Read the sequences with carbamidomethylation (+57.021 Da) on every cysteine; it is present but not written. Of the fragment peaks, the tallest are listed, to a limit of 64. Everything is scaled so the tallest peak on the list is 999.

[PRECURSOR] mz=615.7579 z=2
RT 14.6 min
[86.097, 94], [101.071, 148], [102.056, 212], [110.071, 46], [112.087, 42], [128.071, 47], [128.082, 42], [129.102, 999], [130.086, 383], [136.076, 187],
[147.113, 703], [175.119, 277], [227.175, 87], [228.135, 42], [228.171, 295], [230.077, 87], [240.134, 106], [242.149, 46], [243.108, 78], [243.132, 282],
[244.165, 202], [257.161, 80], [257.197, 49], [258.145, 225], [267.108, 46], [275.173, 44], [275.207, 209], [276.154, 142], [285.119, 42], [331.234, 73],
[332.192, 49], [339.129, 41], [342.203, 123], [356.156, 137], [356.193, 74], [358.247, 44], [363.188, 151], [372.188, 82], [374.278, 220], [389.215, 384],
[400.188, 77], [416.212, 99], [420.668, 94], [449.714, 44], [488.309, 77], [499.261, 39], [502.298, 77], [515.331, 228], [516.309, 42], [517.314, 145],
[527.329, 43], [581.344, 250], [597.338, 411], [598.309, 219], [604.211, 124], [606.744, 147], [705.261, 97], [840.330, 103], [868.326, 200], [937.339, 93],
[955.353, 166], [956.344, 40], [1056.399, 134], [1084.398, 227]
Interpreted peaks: y1 +K 147.11 | y2 +E 276.15 | y3 +S 363.19 | y7++ 449.71 | b5 604.21 | b6 +T 705.26 | b7 +Y 868.33 | b8 +S 955.35 | b9 +E 1084.40 | y1-H2O 129.10 | y1-NH3 130.09 | y2-H2O 258.15 | b8-H2O 937.34 | a7 840.33 | a9 1056.40 | prec-H2O++ 606.74 | imm(E) 102.06 | imm(R-NH3) 112.09 | imm(Y) 136.08
Putative peptide: GCDRDTYSEK
Reliability: 0.99
Molecular formula: C48H75N15O21S | Calculated mass: 1229.4983 Da | Precursor mass error: +2.4 ppm | Backbone bonds with an ion: 6 of 9 | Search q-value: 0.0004 | Source protein: Calsyntenin-1 (CLSTN1, O94985) | Location: 313-322 | Organism: Homo sapiens | Measured neutral mass: 1229.501 Da | Order not fixed by the main ion series: G1-D3, R4-D5

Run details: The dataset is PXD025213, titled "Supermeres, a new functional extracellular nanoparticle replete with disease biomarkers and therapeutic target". The analysed material came from Homo sapiens. Digestion protease: trypsin. Acquisition details: instrument Q Exactive Plus, fragmentation HCD.